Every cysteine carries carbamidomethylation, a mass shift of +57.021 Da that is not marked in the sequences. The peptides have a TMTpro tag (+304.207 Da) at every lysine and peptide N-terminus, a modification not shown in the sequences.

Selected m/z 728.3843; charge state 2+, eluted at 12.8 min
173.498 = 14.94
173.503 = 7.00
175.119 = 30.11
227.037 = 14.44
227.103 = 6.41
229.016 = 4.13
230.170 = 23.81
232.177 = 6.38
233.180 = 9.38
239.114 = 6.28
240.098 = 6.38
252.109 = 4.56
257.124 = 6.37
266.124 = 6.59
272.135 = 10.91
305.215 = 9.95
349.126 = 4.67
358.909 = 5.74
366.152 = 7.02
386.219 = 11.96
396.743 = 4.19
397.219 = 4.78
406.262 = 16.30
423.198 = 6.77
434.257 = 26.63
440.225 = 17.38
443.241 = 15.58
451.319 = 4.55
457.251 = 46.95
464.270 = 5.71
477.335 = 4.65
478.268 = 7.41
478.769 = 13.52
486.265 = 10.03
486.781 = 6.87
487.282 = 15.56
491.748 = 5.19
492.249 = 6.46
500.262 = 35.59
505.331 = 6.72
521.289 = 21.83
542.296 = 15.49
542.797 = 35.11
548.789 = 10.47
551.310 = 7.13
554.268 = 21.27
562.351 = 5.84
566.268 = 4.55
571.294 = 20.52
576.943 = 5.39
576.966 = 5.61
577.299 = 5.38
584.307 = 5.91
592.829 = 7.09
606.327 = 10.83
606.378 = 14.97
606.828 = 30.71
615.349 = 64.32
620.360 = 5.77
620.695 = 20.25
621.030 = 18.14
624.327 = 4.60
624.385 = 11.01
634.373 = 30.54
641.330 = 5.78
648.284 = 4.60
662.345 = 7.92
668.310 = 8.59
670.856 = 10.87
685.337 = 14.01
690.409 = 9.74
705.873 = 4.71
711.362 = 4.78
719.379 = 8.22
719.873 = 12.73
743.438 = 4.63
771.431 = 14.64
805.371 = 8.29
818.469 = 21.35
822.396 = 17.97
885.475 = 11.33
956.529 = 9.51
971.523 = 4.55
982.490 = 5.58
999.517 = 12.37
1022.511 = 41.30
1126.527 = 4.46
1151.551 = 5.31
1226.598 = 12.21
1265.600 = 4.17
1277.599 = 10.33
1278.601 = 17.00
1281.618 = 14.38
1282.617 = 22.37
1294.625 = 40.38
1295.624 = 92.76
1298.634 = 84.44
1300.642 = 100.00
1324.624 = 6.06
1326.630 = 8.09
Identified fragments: y1 175.119; y2-NH3 272.135; tag ion 305.215; internal HNN 366.152; a1 406.262; b1 434.257; y4-NH3 440.225; b5^2+ 443.241; y4 457.251; b6-NH3^2+ 491.748; b6-NH3^2+ isotope 492.249; b6^2+ 500.262; b2 521.289; b7^2+ 548.789; y5-NH3 554.268; y5 571.294; b8^2+ 584.307; a3 606.378; b3 634.373; b9^2+ 641.330; y6-NH3 668.310; y6 685.337; p-H2O^2+ 719.379; p-NH3^2+ 719.873; a4 743.438; b4 771.431; y7-NH3 805.371; y7 822.396; b5 885.475; a6 971.523; b6-NH3 982.490; b6 999.517; y9 1022.511
Putative peptide: ESLHNNPANR
Confidence: 0.99
Other contenders: none found
PTMs: only the fixed ones
Formula: C54[13C]7H99N19[15N]2O20
Calculated mass: 1454.7551 Da
Error: -0.7 ppm
Bonds covered: 9 of 9
Source protein: Voltage-dependent calcium channel gamma-3 subunit (Cacng3, Q8VHX0)
Order not shown by the fragments: none

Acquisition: Species of origin: Rattus norvegicus. Sample conditions: material: whole brain. Proteins were cut into peptides with trypsin. Run on Orbitrap Fusion, fragmented with HCD.